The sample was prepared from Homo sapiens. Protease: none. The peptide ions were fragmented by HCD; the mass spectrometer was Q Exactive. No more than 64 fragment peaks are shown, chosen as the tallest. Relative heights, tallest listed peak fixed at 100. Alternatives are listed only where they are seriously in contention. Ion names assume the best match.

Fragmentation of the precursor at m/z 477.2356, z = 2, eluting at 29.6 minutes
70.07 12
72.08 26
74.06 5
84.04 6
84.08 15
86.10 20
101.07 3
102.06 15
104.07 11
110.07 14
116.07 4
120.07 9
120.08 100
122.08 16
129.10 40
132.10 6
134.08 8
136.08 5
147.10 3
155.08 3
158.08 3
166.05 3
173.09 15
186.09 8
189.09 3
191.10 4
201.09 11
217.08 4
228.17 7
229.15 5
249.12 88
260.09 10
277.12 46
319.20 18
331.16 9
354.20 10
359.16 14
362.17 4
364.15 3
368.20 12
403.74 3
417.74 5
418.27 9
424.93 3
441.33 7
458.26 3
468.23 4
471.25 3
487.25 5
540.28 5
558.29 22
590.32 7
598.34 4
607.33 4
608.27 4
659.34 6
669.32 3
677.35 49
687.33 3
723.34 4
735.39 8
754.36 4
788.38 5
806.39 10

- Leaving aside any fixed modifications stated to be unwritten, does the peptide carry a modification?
  Nope.

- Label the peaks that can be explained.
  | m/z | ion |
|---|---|
| 72.08 | imm(V) |
| 74.06 | imm(T) |
| 84.04 | imm(E-H2O) |
| 84.08 | imm(K-NH3) |
| 102.06 | y1-H2O |
| 120.07 | y1 |
| 120.08 | imm(F) |
| 173.09 | y2-H2O |
| 189.09 | int(ES-CO) |
| 191.10 | y2 |
| 217.08 | int(ES) |
| 228.17 | int(VK) |
| 249.12 | a2 |
| 260.09 | int(SGD) |
| 277.12 | b2 |
| 319.20 | y3 |
| 359.16 | int(SGDV) |
| 364.15 | b3 |
| 418.27 | y4 |
| 468.23 | parent-H2O++ |
| 590.32 | y6 |
| 659.34 | y7-H2O |
| 677.35 | y7 |
| 788.38 | y8-H2O |
| 806.39 | y8 |

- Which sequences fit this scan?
  FESGDVKAT
How sure: 90%